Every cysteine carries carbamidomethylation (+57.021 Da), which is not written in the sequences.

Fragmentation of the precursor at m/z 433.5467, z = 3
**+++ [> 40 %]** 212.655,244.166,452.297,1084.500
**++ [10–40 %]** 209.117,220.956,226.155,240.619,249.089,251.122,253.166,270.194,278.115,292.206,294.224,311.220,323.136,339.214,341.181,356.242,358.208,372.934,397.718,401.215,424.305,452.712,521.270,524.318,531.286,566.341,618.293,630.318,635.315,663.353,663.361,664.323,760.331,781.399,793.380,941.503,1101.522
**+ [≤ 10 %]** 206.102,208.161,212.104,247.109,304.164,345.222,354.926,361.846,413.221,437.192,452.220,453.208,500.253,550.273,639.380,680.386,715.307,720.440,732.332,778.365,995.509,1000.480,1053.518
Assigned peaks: y2 +PK = 244.166; y3 +N = 358.208; y4 +Y = 521.270; y5 +N = 635.315; b2 +LR = 270.194; b3 +S[Phospho] = 437.192; b4 +I = 550.273; b5 +N = 664.323; b6 +N = 778.365; y2-18 = 226.155; y3-17 = 341.181; y5-17 = 618.293; y6-17 = 732.332; b2-17 = 253.166; b3-98 = 339.214; b4-98 = 452.297; b5-98 = 566.341; b6-98 = 680.386
First choice: LRS[Phospho]INNYNPK (prob. 0.99)
Modified residues: phosphorylation on S3; Formula: C53H88N17O19P; Calculated mass: 1297.6180 Da; Precursor mass error: +0.2 ppm; Matched intensity: 39%; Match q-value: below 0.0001; From protein: YTH domain-containing family protein 2 (YTHDF2, Q9Y5A9); Residues: 392-401; Neutral mass: 1297.618 Da; Order not shown by the fragments: L1-R2, P9-K10

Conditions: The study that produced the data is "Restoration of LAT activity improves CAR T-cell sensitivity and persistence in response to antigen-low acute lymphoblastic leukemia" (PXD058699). Species: Homo sapiens. Protease used: trypsin. Run on Q Exactive HF-X. Where isotope peaks gave a fragment's charge, it was converted to its singly charged m/z.